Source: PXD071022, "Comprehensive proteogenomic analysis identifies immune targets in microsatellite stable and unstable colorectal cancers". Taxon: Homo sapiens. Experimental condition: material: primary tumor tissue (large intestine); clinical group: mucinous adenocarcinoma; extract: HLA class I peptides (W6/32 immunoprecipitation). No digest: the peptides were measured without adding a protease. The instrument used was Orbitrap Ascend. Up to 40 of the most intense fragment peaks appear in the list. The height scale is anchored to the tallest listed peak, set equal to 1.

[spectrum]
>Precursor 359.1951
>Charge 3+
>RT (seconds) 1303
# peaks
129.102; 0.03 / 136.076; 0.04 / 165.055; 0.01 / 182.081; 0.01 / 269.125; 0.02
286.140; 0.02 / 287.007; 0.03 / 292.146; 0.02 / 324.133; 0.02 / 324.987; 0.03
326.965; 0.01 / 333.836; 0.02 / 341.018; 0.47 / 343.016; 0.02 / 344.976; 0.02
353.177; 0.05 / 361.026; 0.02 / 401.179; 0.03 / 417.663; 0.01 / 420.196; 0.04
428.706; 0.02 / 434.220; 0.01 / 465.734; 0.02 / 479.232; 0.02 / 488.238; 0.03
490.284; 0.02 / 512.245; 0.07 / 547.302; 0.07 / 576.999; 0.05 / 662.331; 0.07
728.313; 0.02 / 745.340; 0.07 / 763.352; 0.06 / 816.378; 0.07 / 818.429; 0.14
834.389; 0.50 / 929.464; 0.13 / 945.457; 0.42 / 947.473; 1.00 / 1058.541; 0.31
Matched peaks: 490.284: y(4) | 547.302: y(5) | 662.331: y(6) | 818.429: y(7) | 947.473: y(8) | 929.464: y(8)-H2O | 512.245: b(4)-NH3 | 428.706: b(7)-NH3++ | 401.179: internal ERD
Top hit: KERDGMRAI, confident, 99%
Modified residues: none
Molecular formula: C43H78N16O14S
Theoretical neutral mass: 1074.5604 Da
Error: +2.8 ppm
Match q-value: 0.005
Organism: Homo sapiens
Neutral mass: 1074.563 Da
Order taken from the database: M6-I9